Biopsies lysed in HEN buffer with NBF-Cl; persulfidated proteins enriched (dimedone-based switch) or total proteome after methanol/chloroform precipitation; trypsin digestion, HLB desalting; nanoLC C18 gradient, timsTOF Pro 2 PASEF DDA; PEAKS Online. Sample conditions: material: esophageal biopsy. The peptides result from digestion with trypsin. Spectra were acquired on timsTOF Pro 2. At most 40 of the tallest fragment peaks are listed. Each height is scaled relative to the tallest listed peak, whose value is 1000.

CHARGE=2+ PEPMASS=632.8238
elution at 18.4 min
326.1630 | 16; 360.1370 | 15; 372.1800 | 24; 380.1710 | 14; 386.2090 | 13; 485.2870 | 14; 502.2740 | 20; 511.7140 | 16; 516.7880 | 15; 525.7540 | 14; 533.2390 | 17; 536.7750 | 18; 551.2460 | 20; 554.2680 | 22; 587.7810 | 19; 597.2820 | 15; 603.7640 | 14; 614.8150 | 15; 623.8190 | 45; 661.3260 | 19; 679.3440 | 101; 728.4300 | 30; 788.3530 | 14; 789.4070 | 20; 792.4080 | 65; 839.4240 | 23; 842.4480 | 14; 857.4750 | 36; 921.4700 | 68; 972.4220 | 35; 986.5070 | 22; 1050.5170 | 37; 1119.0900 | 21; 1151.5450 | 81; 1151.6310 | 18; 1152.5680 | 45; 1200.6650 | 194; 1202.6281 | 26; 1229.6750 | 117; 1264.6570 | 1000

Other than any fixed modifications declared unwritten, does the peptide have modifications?
Yes: oxidation on M9.

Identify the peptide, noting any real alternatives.
* LTEELKEQM(ox)K (near certain)

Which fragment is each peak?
[(679.3440, "y_5"), (1151.5450, "y_9"), (921.4700, "y_7"), (623.8190, "p-H2O++"), (1050.5170, "y_8"), (857.4750, "y_7-CH4SO"), (728.4300, "y_6-CH4SO"), (986.5070, "y_8-CH4SO"), (551.2460, "y_4"), (661.3260, "y_5-H2O"), (533.2390, "y_4-H2O"), (525.7540, "y_8++")]

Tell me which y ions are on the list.
y4, y5, y7, y8 and y9.

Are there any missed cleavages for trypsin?
missed=1; after K6.